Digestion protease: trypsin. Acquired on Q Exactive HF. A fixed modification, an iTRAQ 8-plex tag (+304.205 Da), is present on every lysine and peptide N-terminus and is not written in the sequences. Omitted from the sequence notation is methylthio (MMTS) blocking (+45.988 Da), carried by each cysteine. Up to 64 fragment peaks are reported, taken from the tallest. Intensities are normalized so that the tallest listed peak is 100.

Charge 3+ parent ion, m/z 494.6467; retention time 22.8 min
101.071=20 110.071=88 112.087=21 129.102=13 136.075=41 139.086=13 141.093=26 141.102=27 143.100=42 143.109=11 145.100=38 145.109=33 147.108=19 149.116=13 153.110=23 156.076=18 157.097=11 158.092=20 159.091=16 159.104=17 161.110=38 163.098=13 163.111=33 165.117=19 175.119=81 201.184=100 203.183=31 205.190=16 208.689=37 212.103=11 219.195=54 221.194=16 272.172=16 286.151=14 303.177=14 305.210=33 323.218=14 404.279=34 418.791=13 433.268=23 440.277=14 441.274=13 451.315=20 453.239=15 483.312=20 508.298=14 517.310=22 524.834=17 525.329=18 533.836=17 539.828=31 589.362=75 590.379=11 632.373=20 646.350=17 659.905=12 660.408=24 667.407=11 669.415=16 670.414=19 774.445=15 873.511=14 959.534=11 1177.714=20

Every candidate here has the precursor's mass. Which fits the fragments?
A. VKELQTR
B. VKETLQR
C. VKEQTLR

B

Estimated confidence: 99%
Identified fragments:
y(1)	175.119
y(2)	303.177
y(4)	517.310
y(5)	646.350
y(6)++	539.828
b(1)	404.279
b(2)++	418.791
b(3)++	483.312
b(4)++	533.836
b(5)++	590.379
y(1)-NH3	158.092
y(2)-NH3	286.151
b(4)-H2O++	524.834
b(4)-NH3++	525.329
Q immonium	101.071
R-NH3 immonium	112.087
whole tag	305.210